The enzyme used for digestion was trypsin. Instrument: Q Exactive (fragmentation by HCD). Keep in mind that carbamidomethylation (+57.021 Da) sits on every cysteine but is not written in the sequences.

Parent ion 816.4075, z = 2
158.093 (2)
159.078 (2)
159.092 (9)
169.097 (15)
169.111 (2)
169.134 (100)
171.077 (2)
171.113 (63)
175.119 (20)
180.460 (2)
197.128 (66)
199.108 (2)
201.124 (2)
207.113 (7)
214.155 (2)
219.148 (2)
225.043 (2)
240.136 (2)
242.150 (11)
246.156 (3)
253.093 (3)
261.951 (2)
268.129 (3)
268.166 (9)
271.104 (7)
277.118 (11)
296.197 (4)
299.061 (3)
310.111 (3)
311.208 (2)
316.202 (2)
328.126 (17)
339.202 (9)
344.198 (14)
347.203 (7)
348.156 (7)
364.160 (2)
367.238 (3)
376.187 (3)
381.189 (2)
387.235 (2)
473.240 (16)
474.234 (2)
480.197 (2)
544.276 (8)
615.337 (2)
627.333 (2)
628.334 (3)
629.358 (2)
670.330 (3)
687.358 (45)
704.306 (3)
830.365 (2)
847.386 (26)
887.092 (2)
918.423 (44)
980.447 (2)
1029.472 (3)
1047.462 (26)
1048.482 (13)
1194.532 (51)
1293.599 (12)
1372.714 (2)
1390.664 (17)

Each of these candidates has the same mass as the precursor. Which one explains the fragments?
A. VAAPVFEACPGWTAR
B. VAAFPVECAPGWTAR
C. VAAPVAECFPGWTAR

Option A.

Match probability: 99%
Interpreted peaks: 169.13 internal-PV-CO | 197.13 internal-PV | 171.11 b2 | 1194.53 y10 | 687.36 y6 | 918.42 y8 | 1047.46 y9 | 847.39 y7 | 175.12 y1 | 1390.66 y12 | 473.24 internal-PVFE | 169.10 internal-AP | 344.20 internal-PVF | 1293.60 y11 | 277.12 internal-FE | 242.15 b3 | 339.20 b4 | 268.17 internal-APV | 159.09 imm W | 544.28 internal-PVFEA | 348.16 internal-FEA | 347.20 y3 | 246.16 y2 | 670.33 y6-NH3 | 376.19 internal-VFE | 704.31 internal-PVFEAC | 214.16 a3 | 158.09 y1-NH3 | 830.37 y7-NH3 | 240.14 internal-AAP | 311.21 a4